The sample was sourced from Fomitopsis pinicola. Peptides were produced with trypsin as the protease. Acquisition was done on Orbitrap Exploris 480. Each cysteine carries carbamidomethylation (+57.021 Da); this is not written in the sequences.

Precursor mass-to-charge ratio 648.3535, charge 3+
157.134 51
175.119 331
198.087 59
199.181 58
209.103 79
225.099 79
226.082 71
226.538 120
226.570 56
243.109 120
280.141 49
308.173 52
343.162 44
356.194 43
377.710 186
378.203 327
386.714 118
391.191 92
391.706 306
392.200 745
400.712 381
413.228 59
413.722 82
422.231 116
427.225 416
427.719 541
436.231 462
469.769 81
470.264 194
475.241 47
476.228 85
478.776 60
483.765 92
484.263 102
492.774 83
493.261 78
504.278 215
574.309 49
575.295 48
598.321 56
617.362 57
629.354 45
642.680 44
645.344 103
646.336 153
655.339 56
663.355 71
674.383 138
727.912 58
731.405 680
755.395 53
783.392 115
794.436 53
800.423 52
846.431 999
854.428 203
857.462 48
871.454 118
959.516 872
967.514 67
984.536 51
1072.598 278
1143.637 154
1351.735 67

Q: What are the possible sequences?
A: {"QNIHVAHAIIDGGILTDR": "99%"}

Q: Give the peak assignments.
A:
mz,ion
175.119,y1
391.191,y3
504.278,y4
617.362,y5
674.383,y6
731.405,y7
846.431,y8
959.516,y9
1072.598,y10
1143.637,y11
1351.735,y13
794.436,y15++
243.109,b2
356.194,b3
663.355,b6
800.423,b7
400.712,b7++
871.454,b8
436.231,b8++
984.536,b9
492.774,b9++
225.099,b2-H2O
226.082,b2-NH3
475.241,b4-H2O
476.228,b4-NH3
574.309,b5-H2O
575.295,b5-NH3
645.344,b6-H2O
646.336,b6-NH3
783.392,b7-NH3
391.706,b7-H2O++
392.200,b7-NH3++
854.428,b8-NH3
427.225,b8-H2O++
427.719,b8-NH3++
967.514,b9-NH3
483.765,b9-H2O++
484.263,b9-NH3++
598.321,b11-NH3++
655.339,b13-NH3++
642.680,prec-NH3+++
209.103,int(AH)
280.141,int(AHA)
308.173,int(HVA)
343.162,int(IDGG)

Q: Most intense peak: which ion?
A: m/z 846.431 is assigned as y8, that is, the last 8 residues (DGGILTDR), charge 1+.

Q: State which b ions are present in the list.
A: b2, b3, b6, b7, b8 and b9.